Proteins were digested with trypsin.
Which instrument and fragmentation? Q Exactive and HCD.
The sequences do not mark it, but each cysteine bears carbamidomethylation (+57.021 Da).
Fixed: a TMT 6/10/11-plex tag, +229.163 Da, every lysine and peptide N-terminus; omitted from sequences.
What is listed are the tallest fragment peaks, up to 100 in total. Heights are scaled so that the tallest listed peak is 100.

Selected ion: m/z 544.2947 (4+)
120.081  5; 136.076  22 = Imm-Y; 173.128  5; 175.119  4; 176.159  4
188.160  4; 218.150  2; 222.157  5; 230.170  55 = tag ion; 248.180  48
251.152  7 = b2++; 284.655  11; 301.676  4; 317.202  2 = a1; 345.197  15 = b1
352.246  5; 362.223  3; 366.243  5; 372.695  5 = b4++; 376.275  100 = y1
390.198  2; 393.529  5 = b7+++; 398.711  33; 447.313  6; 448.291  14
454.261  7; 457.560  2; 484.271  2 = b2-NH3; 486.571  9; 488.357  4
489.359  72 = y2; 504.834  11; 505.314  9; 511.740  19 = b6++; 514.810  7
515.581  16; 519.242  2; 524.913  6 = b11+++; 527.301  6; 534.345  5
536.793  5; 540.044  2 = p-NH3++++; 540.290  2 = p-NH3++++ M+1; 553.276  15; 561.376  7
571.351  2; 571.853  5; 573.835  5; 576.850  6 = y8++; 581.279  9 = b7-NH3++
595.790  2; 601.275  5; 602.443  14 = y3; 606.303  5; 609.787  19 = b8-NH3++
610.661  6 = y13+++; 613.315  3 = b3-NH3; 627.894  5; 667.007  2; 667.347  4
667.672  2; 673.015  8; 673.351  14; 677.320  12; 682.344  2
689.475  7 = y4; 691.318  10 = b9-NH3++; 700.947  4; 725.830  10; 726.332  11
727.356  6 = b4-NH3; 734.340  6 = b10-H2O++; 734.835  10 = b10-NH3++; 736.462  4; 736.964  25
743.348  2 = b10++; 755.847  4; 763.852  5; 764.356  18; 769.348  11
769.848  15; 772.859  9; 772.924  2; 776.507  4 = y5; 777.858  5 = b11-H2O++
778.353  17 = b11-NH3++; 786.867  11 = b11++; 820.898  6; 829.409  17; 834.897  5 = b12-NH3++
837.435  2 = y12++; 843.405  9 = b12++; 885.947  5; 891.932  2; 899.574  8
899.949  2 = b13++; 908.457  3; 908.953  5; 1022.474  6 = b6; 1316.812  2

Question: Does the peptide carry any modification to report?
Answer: No modification to report.

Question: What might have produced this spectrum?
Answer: DRENYDRGYSSLLK - 99%

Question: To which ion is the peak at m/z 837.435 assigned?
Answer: The ion y12++ gives the peak at m/z 837.435; it corresponds to the last 12 residues (ENYDRGYSSLLK), charge 2+.

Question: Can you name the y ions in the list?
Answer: y1, y2, y3, y4, y5, y8, y12 and y13.